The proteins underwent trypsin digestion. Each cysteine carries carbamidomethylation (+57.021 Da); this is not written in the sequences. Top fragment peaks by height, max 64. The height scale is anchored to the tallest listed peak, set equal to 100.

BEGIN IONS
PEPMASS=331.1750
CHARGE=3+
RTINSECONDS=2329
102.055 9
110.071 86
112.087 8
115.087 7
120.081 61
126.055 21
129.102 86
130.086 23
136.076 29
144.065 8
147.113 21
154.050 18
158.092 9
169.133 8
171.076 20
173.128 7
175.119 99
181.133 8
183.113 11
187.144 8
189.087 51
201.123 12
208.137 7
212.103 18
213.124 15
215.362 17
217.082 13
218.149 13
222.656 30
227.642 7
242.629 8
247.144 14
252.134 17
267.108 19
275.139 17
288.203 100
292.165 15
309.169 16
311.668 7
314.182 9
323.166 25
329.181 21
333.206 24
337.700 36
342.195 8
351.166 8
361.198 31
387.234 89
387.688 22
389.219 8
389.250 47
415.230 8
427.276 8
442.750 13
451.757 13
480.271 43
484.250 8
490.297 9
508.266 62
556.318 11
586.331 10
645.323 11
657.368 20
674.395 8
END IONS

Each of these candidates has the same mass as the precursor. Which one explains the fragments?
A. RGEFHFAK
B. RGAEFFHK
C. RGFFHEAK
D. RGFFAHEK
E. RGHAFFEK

C

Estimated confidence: 95%
Peak labels: 102.055 -> imm(E), 110.071 -> imm(H), 112.087 -> imm(R-NH3), 120.081 -> imm(F), 129.102 -> y1-H2O, 130.086 -> y1-NH3, 147.113 -> y1, 201.123 -> y2-NH3, 218.149 -> y2, 242.629 -> y4(2+), 323.166 -> b5(2+), 329.181 -> y3-H2O, 333.206 -> a3, 361.198 -> b3, 387.688 -> b6(2+), 480.271 -> a4, 484.250 -> y4, 508.266 -> b4, 645.323 -> b5